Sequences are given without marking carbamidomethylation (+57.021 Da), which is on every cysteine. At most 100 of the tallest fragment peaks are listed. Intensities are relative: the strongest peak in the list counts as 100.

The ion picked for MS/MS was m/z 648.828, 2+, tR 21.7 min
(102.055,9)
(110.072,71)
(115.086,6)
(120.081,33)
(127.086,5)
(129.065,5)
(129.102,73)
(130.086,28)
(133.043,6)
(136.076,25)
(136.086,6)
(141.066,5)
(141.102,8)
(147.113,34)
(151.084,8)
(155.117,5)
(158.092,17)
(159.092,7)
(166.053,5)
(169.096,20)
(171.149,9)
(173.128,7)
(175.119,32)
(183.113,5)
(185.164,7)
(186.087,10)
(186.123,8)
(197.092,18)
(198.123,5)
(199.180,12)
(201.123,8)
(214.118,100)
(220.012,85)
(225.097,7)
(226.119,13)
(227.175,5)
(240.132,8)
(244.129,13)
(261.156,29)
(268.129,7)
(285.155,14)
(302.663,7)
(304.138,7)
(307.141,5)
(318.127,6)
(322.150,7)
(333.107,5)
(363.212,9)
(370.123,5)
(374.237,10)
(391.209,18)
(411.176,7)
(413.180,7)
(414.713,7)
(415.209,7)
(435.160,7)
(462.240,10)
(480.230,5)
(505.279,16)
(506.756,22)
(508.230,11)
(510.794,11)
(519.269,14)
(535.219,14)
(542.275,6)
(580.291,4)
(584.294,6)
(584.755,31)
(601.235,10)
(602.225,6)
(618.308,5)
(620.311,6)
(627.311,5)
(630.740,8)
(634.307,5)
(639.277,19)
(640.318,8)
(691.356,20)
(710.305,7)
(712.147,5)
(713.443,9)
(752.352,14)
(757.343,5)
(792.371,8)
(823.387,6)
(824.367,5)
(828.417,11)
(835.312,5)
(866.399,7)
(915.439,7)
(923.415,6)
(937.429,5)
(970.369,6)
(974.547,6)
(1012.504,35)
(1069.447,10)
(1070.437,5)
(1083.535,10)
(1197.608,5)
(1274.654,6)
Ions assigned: [(214.118, "b2"), (129.102, "y1-H2O"), (110.072, "immonium H"), (1012.504, "y8"), (147.113, "y1"), (261.156, "y2"), (130.086, "y1-NH3"), (506.756, "y8 2+"), (691.356, "y5"), (197.092, "b2-NH3"), (505.279, "y4"), (285.155, "b3"), (752.352, "int PSHWML"), (244.129, "y2-NH3"), (508.230, "int PSHW"), (828.417, "y6"), (1083.535, "y9"), (374.237, "y3"), (640.318, "p-NH3 2+"), (792.371, "b7"), (186.123, "a2"), (915.439, "y7"), (304.138, "int PSH-H2O"), (414.713, "y6 2+"), (411.176, "int SHW"), (159.092, "immonium W"), (322.150, "int PSH"), (268.129, "b3-NH3"), (923.415, "b8"), (542.275, "y9 2+")]
Candidates, best first:
1) VNAPSHWMLNK - secure
Modified residues: none | Share of listed intensity explained: 47% | Protein match: 40S ribosomal protein S4 (PF3D7_1105400, Q8IIU8) | Position in protein: 12-22 | Taxon: Plasmodium falciparum | Precursor neutral mass: 1295.641 Da | Stretches of unproven order: V1-N2

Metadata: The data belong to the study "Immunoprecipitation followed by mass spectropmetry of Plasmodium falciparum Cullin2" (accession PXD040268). The sample was obtained from Plasmodium falciparum 3D7. The study identifies interaction partners of Plasmodium falciparum Cullin-2 by anti-HA immunoprecipitation and mass spectrometry. Parasites expressing HA-tagged Cullin-2 (cDDHA knock-in, kept on trimethoprim) were compared with wild-type parasite control immunoprecipitates in three experiments. Recorded for this sample: material: asexual blood-stage parasites (saponin-isolated); genotype: PfCullin-2-cDDHA knock-in (HA-tagged); treatment: bait PfCullin-2-HA; extract: anti-HA immunoprecipitate. The proteins underwent trypsin digestion. Spectra were recorded on Q Exactive HF using HCD fragmentation.